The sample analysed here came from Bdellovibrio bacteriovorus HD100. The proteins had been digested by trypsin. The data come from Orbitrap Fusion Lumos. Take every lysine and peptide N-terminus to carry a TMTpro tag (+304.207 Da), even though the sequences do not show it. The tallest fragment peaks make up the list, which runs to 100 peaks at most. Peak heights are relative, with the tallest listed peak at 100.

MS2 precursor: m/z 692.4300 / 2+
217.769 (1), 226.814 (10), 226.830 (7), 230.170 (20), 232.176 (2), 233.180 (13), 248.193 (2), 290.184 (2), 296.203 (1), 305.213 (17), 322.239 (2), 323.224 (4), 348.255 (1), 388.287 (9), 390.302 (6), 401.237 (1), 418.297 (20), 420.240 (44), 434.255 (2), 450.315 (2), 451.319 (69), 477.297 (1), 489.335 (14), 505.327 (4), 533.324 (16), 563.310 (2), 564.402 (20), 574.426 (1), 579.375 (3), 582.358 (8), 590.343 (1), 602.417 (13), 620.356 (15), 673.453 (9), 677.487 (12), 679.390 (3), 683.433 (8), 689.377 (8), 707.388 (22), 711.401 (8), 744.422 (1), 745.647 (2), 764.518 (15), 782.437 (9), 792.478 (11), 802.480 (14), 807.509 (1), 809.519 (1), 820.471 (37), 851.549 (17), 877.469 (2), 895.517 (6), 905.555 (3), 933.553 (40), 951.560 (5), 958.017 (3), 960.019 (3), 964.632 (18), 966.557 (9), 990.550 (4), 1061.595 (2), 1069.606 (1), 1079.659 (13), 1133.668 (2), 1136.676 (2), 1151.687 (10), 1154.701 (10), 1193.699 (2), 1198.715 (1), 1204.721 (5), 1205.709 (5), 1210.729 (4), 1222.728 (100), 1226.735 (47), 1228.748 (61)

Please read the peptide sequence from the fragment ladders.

Precursor m/z 692.4300, charge 2+, neutral mass 1382.845 Da.

Start at 19.018 (water plus a proton) and follow the y series from the C-terminus:
y1 451.319: +432.301 = K(+304.21)
y2 582.358: +131.039 = M
y3 711.401: +129.043 = E
y4 782.437: +71.036 = A
y5 895.517: +113.080 = L/I
y6 966.557: +71.040 = A
Remainder from the last y ion to MH+: 417.30 = L/I with the terminal +304.21

b ions read from the N-terminal end; the starting point is a proton (1.007):
b1 418.297: +417.290 = L/I with the terminal +304.21
b2 489.335: +71.038 = A
b3 602.417: +113.082 = L/I
b4 673.453: +71.036 = A
Last b -> MH+ - H2O (whole peptide): 692.39 = a stretch of undetermined residues

Peptide: LALAEMK | calculated mass: 1382.845 Da. Telling L from I takes more than these masses.

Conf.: 0.99
Annotated peaks: 451.319 y1 | 418.297 b1 | 305.213 whole tag | 489.335 b2 | 602.417 b3 | 673.453 b4 | 966.557 y6 | 782.437 y4 | 711.401 y3 | 582.358 y2 | 390.302 a1 | 895.517 y5 | 574.426 a3